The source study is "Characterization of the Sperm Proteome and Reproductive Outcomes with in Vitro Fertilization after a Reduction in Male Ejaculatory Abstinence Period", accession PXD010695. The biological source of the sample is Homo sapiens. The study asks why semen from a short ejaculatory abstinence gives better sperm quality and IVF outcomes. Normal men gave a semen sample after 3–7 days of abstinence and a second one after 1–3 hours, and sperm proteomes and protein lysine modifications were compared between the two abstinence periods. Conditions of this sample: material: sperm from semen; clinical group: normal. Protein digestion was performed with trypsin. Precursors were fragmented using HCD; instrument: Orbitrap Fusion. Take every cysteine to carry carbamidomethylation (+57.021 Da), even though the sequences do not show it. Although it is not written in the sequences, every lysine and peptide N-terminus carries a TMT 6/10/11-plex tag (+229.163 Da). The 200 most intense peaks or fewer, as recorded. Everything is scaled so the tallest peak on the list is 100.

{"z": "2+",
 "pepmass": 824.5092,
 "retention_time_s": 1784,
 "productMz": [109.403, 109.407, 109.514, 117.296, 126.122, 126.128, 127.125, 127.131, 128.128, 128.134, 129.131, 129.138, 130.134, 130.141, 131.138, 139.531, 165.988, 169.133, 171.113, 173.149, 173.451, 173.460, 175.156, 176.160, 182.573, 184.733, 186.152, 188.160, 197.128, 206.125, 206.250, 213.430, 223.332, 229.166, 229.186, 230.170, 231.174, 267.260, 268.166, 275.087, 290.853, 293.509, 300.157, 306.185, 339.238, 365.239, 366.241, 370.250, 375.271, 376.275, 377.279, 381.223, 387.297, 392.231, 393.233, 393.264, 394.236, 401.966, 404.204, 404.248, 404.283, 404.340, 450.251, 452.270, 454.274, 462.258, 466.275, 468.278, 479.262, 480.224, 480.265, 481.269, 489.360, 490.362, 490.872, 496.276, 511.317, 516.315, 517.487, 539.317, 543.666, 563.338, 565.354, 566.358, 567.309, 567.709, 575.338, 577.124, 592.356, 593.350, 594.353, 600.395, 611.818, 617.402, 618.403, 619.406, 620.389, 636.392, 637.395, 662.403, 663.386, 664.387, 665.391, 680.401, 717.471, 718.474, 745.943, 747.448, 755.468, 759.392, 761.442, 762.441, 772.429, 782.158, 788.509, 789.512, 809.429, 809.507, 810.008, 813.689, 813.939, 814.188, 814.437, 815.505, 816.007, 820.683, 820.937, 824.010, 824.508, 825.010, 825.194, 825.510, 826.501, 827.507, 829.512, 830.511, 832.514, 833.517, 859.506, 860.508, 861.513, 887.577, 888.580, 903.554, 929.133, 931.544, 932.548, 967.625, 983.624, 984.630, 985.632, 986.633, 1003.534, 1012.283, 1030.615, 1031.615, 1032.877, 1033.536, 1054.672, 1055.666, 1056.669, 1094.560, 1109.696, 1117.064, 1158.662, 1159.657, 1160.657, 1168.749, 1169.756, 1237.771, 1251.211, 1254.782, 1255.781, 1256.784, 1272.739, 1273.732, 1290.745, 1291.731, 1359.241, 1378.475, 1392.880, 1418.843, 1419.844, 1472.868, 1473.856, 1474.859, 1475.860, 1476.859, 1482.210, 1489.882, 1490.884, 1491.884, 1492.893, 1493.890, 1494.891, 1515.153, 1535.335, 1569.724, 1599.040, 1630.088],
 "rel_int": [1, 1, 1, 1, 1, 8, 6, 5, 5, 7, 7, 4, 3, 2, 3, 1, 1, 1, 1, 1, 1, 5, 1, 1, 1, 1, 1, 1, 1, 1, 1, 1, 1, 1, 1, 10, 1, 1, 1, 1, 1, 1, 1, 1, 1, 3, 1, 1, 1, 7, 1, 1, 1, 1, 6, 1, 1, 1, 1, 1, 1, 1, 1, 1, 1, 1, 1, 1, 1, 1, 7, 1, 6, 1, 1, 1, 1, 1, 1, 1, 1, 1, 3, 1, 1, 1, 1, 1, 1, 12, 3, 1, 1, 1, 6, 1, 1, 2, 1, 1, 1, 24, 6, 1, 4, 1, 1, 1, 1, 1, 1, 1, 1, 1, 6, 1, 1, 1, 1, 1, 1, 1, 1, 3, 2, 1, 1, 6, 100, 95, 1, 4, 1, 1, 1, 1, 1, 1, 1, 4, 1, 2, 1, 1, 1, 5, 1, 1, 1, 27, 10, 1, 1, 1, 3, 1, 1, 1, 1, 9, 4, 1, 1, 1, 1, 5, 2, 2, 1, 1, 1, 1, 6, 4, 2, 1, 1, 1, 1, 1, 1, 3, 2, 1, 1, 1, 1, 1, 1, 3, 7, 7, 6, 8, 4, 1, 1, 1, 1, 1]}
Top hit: YSLAPVAVELK 99%
Modifications: only the fixed ones
Mass error: +1.6 ppm
Explained intensity: 84%
Protein's organism: Homo sapiens
Neutral mass: 1647.004 Da
Order taken from the database: none
Fragment matches:
mz,ion
126.122,reporter ion
126.128,reporter ion
127.125,reporter ion
127.131,reporter ion
128.128,reporter ion
128.134,reporter ion
129.131,reporter ion
129.138,reporter ion
130.134,reporter ion
130.141,reporter ion
131.138,reporter ion
169.133,int. PV-CO
171.113,int. VA
197.128,int. PV
230.170,intact tag
231.174,intact tag M+1
268.166,int. APV
300.157,int. AVE
365.239,a(1)
366.241,a(1) M+1
376.275,y(1)
377.279,y(1) M+1
393.233,b(1)
394.236,b(1) M+1
452.270,a(2)
462.258,b(2)-H2O
480.265,b(2)
481.269,b(2) M+1
489.360,y(2)
490.362,y(2) M+1
496.276,int. PVAVE
565.354,a(3)
566.358,a(3) M+1
575.338,b(3)-H2O
593.350,b(3)
594.353,b(3) M+1
600.395,y(3)-H2O
618.403,y(3)
619.406,y(3) M+1
636.392,a(4)
637.395,a(4) M+1
664.387,b(4)
665.391,b(4) M+1
717.471,y(4)
718.474,y(4) M+1
761.442,b(5)
762.441,b(5) M+1
788.509,y(5)
789.512,y(5) M+1
815.505,precursor-H2O++
816.007,precursor-H2O++ M+1
824.508,precursor++
825.010,precursor++ M+1
825.510,precursor++ M+2
832.514,a(6)
833.517,a(6) M+1
860.508,b(6)
861.513,b(6) M+1
887.577,y(6)
888.580,y(6) M+1
903.554,a(7)
931.544,b(7)
932.548,b(7) M+1
984.630,y(7)
985.632,y(7) M+1
986.633,y(7) M+2
1030.615,b(8)
1031.615,b(8) M+1
1055.666,y(8)
1056.669,y(8) M+1
1159.657,b(9)
1160.657,b(9) M+1
1168.749,y(9)
1169.756,y(9) M+1
1237.771,y(10)-H2O
1255.781,y(10)
1256.784,y(10) M+1
1272.739,b(10)
1273.732,b(10) M+1